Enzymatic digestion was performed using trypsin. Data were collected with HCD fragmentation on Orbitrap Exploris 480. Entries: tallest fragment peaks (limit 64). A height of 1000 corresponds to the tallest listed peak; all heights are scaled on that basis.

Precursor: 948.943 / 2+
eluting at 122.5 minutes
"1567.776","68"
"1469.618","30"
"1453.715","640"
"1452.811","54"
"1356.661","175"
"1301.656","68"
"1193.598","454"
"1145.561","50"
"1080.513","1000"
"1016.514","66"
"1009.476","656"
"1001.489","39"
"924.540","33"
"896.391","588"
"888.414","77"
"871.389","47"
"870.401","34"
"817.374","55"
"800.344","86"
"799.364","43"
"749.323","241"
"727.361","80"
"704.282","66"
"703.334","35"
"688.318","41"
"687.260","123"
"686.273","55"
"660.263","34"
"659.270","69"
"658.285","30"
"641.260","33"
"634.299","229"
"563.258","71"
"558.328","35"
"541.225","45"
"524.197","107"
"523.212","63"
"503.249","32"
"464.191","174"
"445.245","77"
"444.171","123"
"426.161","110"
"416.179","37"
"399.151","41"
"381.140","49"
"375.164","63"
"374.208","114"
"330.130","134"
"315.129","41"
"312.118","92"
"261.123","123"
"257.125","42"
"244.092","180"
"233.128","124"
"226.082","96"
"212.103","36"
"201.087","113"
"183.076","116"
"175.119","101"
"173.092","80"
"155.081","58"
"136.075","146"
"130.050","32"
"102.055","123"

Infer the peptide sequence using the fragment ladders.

Taking the precursor at m/z 948.943 with its charge of 2+, we get a neutral mass of 1895.871 Da.

From a start of water plus a proton (19.018), the y ions read from the C-terminal end:
y1 175.119: +156.101 = R
y3 464.191: +289.072 = tentatively C(+57.02) + E, order unknown
y4 563.258: +99.067 = V
y5 634.299: +71.041 = A
y6 749.323: +115.024 = D
y7 896.391: +147.068 = F
y8 1009.476: +113.085 = L/I
y9 1080.513: +71.037 = A
y10 1193.598: +113.085 = L/I
y11 1356.661: +163.063 = Y
y12 1453.715: +97.054 = P
Mass difference, last y ion to MH+: 443.16 = unidentified residues

b series read N-terminus first; origin at a proton (1.007):
b2 201.087: +200.080 = tentatively A + E, order unknown
b3 330.130: +129.043 = E
b4 444.171: +114.041 = N
b5 541.225: +97.054 = P
b6 704.282: +163.057 = Y
b7 817.374: +113.092 = L/I
b8 888.414: +71.040 = A
b9 1001.489: +113.075 = L/I

So far the sequence reads [200.080 Da]ENPYLALFDAV[289.072 Da]R, with masses in place of the unread parts. I and L are not distinguished.

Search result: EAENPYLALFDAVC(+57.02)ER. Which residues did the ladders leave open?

EA weighs 200.080, for the gap of 200.080.
C(+57.02)E weighs 289.073, for the gap of 289.072.
The peptide's calculated mass is 1895.872 Da.

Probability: 99%
Explained peaks: [(175.119, "y(1)"), (464.191, "y(3)"), (563.258, "y(4)"), (634.299, "y(5)"), (749.323, "y(6)"), (896.391, "y(7)"), (1009.476, "y(8)"), (1080.513, "y(9)"), (1193.598, "y(10)"), (1356.661, "y(11)"), (1453.715, "y(12)"), (727.361, "y(12)^2"), (201.087, "b(2)"), (330.130, "b(3)"), (444.171, "b(4)"), (541.225, "b(5)"), (704.282, "b(6)"), (817.374, "b(7)"), (888.414, "b(8)"), (1001.489, "b(9)"), (183.076, "b(2)-H2O"), (312.118, "b(3)-H2O"), (426.161, "b(4)-H2O"), (523.212, "b(5)-H2O"), (524.197, "b(5)-NH3"), (686.273, "b(6)-H2O"), (687.260, "b(6)-NH3"), (799.364, "b(7)-H2O"), (800.344, "b(7)-NH3"), (870.401, "b(8)-H2O"), (871.389, "b(8)-NH3"), (102.055, "a(1)"), (173.092, "a(2)"), (416.179, "a(4)"), (212.103, "int NP"), (226.082, "int EN-H2O"), (233.128, "int PY-CO"), (244.092, "int EN"), (261.123, "int PY"), (315.129, "int AEN"), (374.208, "int PYL"), (375.164, "int NPY"), (445.245, "int PYLA"), (558.328, "int PYLAL"), (136.075, "imm. Y")]